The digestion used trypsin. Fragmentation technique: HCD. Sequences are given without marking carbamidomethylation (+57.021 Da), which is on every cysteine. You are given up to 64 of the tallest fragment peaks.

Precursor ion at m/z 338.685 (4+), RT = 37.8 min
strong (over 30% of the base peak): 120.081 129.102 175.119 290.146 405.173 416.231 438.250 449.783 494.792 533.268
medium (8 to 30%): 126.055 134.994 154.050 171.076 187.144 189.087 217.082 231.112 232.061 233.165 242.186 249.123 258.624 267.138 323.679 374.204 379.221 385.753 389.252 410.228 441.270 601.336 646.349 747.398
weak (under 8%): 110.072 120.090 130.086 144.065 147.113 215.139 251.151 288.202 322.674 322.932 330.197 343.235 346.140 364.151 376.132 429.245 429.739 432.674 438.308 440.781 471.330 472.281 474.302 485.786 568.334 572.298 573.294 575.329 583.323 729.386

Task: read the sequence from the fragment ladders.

Neutral mass 1350.711 Da (precursor m/z 338.685, 4+).

With water plus a proton (19.018) as the starting point, the y ladder from the C-terminus reads:
y1 175.119: +156.101 = R
y2 290.146: +115.027 = D
y3 405.173: +115.027 = D
y4 533.268: +128.095 = K
y5 646.349: +113.081 = L/I
y6 747.398: +101.049 = T
From the last y ion to the intact peptide (MH+): 604.32 = residues not identified by this step

The b ions, taken from the N-terminus, build up from a proton (1.007):
b2 217.082: +216.075 = possibly D + T, or E + S
b3 364.151: +147.069 = F

Between the cleavages of b 364.151 and y 747.398, by the precursor mass: 241.18 = possibly K + L/I

Partial sequence: [216.075]F[241.18]TLKDDR. Read L as L or I.

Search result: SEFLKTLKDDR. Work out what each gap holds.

216.075: SE, 216.075 by calculation
241.18: LK, 241.179 by calculation
Peptide mass: 1350.714 Da (calculated).

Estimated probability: 99%
Annotated peaks:
y1: 175.119
y2: 290.146
y3: 405.173
y4: 533.268
y4++: 267.138
y5: 646.349
y5++: 323.679
y6: 747.398
y6++: 374.204
y7++: 438.250
y8++: 494.792
y8+++: 330.197
y9++: 568.334
y9+++: 379.221
b2: 217.082
b3: 364.151
y4-NH3++: 258.624
y6-H2O: 729.386
y7-H2O++: 429.245
y7-NH3++: 429.739
y8-H2O++: 485.786
b3-H2O: 346.140
a2: 189.087
TL-CO internal: 187.144
TL internal: 215.139
LK internal: 242.186
LKT internal: 343.235
FLK internal: 389.252
KTLK internal: 471.330
immonium F: 120.081